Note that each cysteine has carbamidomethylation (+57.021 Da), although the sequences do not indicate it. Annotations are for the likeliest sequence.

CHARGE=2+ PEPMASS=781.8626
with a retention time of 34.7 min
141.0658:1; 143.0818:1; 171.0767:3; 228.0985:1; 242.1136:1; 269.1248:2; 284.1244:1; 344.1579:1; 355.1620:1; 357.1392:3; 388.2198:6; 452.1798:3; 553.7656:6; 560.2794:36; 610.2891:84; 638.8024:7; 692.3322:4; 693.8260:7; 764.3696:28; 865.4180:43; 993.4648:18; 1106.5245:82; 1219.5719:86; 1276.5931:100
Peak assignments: y6 (560.2794); y8 (764.3696); y9 (865.4180); y12 (1106.5245); y12++ (553.7656); y13 (1219.5719); y13++ (610.2891); y14 (1276.5931); y14++ (638.8024); b4 (344.1579); y15-H2O++ (693.8260); b2-H2O (141.0658); b3-H2O (269.1248); internal GP[Oxidation]-CO (143.0818); internal GP[Oxidation] (171.0767); internal P[Oxidation]GA (242.1136); internal GP[Oxidation]P[Oxidation] (284.1244); internal P[Oxidation]P[Oxidation]GA (355.1620)
Peptide call: GTQGP[Oxidation]P[Oxidation]GATGFP[Oxidation]GSAGR
Probability: 0.40

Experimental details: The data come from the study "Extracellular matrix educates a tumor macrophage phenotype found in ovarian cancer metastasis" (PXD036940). The material is from Homo sapiens. Sample conditions: clinical group: ovarian cancer metastasis; extract: ECM enrichment, urea solubilization, trypsin digest. Peptides were generated by digestion with trypsin. Analysis was carried out on Q Exactive.